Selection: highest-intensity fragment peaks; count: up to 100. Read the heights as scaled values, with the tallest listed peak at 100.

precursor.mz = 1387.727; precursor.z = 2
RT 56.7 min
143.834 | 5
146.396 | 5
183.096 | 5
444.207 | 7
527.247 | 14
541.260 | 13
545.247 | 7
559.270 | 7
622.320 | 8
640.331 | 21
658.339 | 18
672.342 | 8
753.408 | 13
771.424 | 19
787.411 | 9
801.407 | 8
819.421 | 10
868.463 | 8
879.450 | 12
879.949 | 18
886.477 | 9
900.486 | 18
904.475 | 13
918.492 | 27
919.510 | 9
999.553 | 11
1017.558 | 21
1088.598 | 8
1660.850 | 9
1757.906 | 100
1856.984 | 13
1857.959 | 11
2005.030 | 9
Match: VGADTTIIFVPPAFAADAIMEAANAGIK
Probability correct: 90%
Formula: C126H200N30O38S
Calculated mass: 2773.4361 Da
Cleavages seen: 8 of 27
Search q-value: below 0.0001
Neutral mass: 2773.439 Da
Interpreted peaks: 1757.906 -> b18, 918.492 -> b9, 640.331 -> b7-18, 1017.558 -> b10, 771.424 -> b8, 879.949 -> y18^2 13C, 658.339 -> b7, 900.486 -> b9-18, 527.247 -> b6-18, 753.408 -> b8-18, 1856.984 -> y19, 879.450 -> y18^2, 999.553 -> b10-18, 1660.850 -> y17, 444.207 -> b5, 545.247 -> b6

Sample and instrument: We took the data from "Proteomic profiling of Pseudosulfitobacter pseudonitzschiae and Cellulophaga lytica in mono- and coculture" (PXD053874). Organisms in this study: Cellulophaga lytica and Pseudosulfitobacter pseudonitzschiae. Conditions of this sample: material: cells from agar colonies; medium: RMAR agar (1.2% agar). Proteolytic enzyme: trypsin. Data were collected with HCD fragmentation on Orbitrap Exploris 480.